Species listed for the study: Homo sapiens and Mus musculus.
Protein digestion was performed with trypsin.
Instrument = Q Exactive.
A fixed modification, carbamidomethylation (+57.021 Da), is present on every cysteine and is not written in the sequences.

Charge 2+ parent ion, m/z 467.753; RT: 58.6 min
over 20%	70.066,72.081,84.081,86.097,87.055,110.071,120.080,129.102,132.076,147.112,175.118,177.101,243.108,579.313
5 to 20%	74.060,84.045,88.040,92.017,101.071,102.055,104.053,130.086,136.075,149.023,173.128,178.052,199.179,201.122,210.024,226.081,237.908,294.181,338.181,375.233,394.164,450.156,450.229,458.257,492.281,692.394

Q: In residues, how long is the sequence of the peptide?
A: The peptide has 8 residues.

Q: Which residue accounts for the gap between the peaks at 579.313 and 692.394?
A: The residue mass of leucine or isoleucine (L/I) is 113.084, which matches the gap of 113.081.

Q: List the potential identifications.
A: NQISPTFK, 0.99

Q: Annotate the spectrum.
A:
mz,ion
147.11,y(1)
294.18,y(2)
492.28,y(4)
579.31,y(5)
692.39,y(6)
243.11,b(2)
129.10,y(1)-H2O
130.09,y(1)-NH3
226.08,b(2)-NH3
338.18,b(3)-H2O
87.06,a(1)
173.13,int IS-CO
201.12,int IS
70.07,P immonium
74.06,T immonium
84.05,Q-NH3 immonium
84.08,K-NH3 immonium
86.10,L/I immonium
101.07,Q immonium
120.08,F immonium

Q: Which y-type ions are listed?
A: y1, y2, y4, y5 and y6.

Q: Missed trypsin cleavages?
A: Missed sites: 0.

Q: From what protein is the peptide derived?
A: Clustered mitochondria protein homolog (CLUH, O75153, Homo sapiens), residues 287 to 294; the same sequence is also encoded elsewhere (other genes: 1).